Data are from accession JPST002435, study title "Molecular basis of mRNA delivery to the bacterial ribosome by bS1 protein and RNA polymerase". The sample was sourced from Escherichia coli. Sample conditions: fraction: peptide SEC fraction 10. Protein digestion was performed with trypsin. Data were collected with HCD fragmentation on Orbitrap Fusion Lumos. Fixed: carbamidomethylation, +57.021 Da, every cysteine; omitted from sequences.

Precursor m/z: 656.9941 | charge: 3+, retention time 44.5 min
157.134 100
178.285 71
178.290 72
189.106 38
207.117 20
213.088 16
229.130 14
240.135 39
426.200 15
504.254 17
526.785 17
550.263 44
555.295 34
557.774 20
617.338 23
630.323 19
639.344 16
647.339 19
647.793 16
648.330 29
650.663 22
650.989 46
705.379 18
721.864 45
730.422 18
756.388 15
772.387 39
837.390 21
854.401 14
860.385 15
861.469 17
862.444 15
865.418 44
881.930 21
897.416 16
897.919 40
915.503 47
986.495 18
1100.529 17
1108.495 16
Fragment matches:
y4: 504.25
y5 +L: 617.34
y6 +L: 730.42
y8 +GQ: 915.50
y9 2+ +H: 526.79
y10 2+ +G: 555.30
y12 2+ +AD: 648.33
y13 2+ +F: 721.86
y14 2+ +T: 772.39
y16 2+ +GE: 865.42
b2 +[Gln->pyro-Glu]-QK: 240.14
b4 +GE: 426.20
b8: 860.39
b17 2+: 897.92
precursor-H2O 3+: 650.99
Best candidate: [Gln->pyro-Glu]-QKGETFADGHGQLLNTNR [99%]
Mods: cyclisation to pyroglutamate on the N-terminus
Chemical formula: C83H129N27O29
Theoretical neutral mass: 1967.9450 Da
Mass error: +7.9 ppm
Bonds covered: 11 of 17
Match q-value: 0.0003
Protein's organism: Escherichia coli
Neutral mass: 1967.960 Da